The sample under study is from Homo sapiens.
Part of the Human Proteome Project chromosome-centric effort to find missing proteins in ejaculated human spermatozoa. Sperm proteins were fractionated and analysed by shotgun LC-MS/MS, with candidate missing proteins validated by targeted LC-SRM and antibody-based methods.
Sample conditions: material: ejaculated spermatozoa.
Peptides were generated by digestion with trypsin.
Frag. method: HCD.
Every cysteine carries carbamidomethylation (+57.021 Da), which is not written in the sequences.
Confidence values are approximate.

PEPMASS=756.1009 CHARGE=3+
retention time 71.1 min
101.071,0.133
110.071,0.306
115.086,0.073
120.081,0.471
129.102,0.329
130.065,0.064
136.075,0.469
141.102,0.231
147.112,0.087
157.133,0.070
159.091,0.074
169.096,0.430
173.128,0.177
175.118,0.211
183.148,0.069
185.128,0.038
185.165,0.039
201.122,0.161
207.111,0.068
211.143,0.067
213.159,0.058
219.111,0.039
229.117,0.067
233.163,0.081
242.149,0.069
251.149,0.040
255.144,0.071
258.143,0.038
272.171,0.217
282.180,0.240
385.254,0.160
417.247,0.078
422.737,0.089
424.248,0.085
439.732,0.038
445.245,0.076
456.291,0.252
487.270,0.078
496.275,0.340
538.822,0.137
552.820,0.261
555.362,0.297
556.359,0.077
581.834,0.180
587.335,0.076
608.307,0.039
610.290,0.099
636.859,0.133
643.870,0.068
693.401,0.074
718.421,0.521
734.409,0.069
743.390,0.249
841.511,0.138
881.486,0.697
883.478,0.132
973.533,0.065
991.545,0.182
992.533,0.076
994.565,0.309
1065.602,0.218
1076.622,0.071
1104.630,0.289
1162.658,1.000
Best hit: HKHLAFLSGLPALYYVALPR (99%)
Mods: none; Molecular formula: C110H168N28O24; Precursor error: +1.0 ppm; Share of listed intensity explained: 79%
Identified fragments: 175.118: y_1, 272.171: y_2, 385.254: y_3, 456.291: y_4, 555.362: y_5, 718.421: y_6, 881.486: y_7, 994.565: y_8, 1065.602: y_9, 1162.658: y_10, 581.834: y_10²⁺, 587.335: b_5, 734.409: b_6, 424.248: b_7²⁺, 991.545: b_9, 496.275: b_9²⁺, 1104.630: b_10, 552.820: b_10²⁺, 636.859: b_12²⁺, 693.401: b_13²⁺, 255.144: y_2-NH3, 973.533: b_9-H2O, 487.270: b_9-H2O²⁺, 141.102: int. PA-CO, 157.133: int. LA-CO, 169.096: int. PA, 173.128: int. LS-CO, 183.148: int. LP-CO, 185.128: int. LA, 201.122: int. LS, 211.143: int. LP, 219.111: int. AF, 251.149: int. HL, 258.143: int. LSG, 282.180: int. LPA, 445.245: int. PALY, 608.307: int. PALYY, 110.071: imm. H, 120.081: imm. F, 136.075: imm. Y